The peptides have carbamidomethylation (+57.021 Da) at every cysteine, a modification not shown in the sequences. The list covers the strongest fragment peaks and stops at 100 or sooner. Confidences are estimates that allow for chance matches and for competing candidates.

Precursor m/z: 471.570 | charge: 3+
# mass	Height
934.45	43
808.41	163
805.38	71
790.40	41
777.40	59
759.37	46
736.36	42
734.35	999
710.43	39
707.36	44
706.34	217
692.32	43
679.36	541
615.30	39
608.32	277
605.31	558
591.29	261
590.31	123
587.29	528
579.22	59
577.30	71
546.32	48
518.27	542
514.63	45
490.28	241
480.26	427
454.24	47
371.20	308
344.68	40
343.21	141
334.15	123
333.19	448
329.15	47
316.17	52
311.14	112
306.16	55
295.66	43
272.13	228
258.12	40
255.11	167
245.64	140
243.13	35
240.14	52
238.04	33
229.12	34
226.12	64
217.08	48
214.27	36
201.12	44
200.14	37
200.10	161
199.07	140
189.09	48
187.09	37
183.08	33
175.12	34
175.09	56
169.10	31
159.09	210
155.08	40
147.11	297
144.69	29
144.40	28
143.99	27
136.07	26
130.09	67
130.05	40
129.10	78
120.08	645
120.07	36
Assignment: DRVFSEAQFWK (high)
Mods: none | Monoisotopic mass: 1411.6884 Da | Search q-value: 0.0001 | Neutral mass: 1411.688 Da | Residues the ladder does not order: D1-R2
Explained peaks: 120.08 imm F, 129.10 y1-H2O, 130.09 y1-NH3, 147.11 y1, 159.09 imm W, 189.09 SE-CO internal, 199.07 SE-H2O internal, 200.10 AQ internal, 217.08 SE internal, 255.11 b2-NH3, 272.13 b2, 306.16 FW-CO internal, 316.17 y2-NH3, 333.19 y2, 334.15 FW internal, 343.21 a3, 371.20 b3, 480.26 y3, 490.28 a4, 518.27 b4, 587.29 b5-H2O, 590.31 y4-H2O, 591.29 y4-NH3, 605.31 b5, 608.32 y4, 679.36 y5, 734.35 b6, 805.38 b7, 808.41 y6

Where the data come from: Organisms in this study: Spodoptera frugiperda and Trichoplusia ni. Conditions of this sample: strain: High Five; material: cells; extract: tryptic peptides, high pH reversed-phase prefractionated; method: MaxQuant Andromeda peak list, HCD FTMS. Proteins were subjected to digestion with trypsin. Peaks come from MaxQuant's processed lists, in which most multiply charged fragments are given as 1+.